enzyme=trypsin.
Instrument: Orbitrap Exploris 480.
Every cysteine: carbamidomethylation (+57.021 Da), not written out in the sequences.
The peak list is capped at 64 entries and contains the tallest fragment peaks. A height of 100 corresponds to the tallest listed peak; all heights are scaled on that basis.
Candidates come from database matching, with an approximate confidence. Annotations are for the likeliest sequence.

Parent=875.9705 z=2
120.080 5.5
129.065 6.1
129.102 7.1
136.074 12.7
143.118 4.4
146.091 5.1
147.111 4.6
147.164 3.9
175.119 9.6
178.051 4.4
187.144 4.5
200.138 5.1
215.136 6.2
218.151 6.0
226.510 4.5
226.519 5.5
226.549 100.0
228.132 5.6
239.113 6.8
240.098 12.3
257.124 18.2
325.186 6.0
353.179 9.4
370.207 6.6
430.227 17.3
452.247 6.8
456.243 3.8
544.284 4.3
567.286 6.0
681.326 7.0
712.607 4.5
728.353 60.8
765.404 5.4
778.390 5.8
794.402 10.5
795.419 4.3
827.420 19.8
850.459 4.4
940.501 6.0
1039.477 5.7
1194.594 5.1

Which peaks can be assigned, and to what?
{"y(1)-H2O+": 129.102, "y(1)+": 147.111, "y(2)-H2O+": 200.138, "y(2)+": 218.151, "int NL": 228.132, "b(2)-H2O+": 239.113, "b(2)-NH3+": 240.098, "b(2)+": 257.124, "b(3)-NH3+": 353.179, "b(3)+": 370.207, "y(4)+": 430.227, "b(4)-NH3+": 452.247, "int QIVD": 456.243, "b(6)-NH3+": 681.326, "y(7)+": 728.353, "b(7)-NH3+": 794.402, "y(8)+": 827.420, "y(9)+": 940.501}

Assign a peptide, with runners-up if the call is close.
QQIVDNLIVPSNPDAK, near certain

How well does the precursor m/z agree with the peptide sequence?
The deviation from the calculated m/z of 875.9703 is +0.2 ppm.

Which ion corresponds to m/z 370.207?
The signal at m/z 370.207 is annotated b(3)+: the first 3 residues (QQI), charge 1+.

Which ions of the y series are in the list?
y1, y2, y4, y7, y8 and y9.